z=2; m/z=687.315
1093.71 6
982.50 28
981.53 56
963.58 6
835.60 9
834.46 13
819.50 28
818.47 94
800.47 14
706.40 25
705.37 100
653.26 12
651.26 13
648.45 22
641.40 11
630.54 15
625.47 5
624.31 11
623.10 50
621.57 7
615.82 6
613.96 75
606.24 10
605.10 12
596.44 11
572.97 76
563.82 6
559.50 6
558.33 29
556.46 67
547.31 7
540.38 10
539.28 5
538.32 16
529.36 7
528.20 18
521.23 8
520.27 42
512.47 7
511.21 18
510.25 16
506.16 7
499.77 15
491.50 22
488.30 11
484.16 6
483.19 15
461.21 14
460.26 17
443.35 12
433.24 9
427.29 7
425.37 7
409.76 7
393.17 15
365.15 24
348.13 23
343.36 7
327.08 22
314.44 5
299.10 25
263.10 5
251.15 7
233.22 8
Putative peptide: GGDYYLGKKEDE
ID confidence: 0.99
Elemental formula: C60H88N14O23 | Monoisotopic mass: 1372.6147 Da | Intensity explained: 60% | Taxon: Schizosaccharomyces pombe
Annotation:
- y6, 705.37
- y7, 818.47
- y9^2, 572.97
- b11^2, 613.96
- b10^2, 556.46
- y8, 981.53
- y4, 520.27
- y7 isotope, 819.50
- y6 isotope, 706.40
- a4, 365.15
- y8^2, 491.50
- y5, 648.45
- a5, 528.20
- b5-H2O, 538.32
- y10^2, 630.54
- b4, 393.17
- y7-H2O, 800.47
- b6-H2O, 651.26
- y4 isotope, 521.23
- y7^2, 409.76
- y8-H2O, 963.58
- y9-H2O^2, 563.82
- b10-H2O, 1093.71
- b5-H2O isotope, 539.28
- y2, 263.10

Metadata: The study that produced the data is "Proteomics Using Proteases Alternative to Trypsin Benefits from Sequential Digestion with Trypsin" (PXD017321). In terms of species, the sample is from Schizosaccharomyces pombe OY26. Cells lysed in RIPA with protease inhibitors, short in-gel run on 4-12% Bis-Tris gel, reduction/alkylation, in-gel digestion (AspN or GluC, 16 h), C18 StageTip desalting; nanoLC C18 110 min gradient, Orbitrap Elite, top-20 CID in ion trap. Experimental condition: strain: oy26; material: whole cell lysate; extract: in-gel digest with GluC. Proteins were cut into peptides with Glu-C. Instrument and fragmentation method: LTQ Orbitrap Elite, CID. The fragment scans are low resolution (about ±0.5 m/z).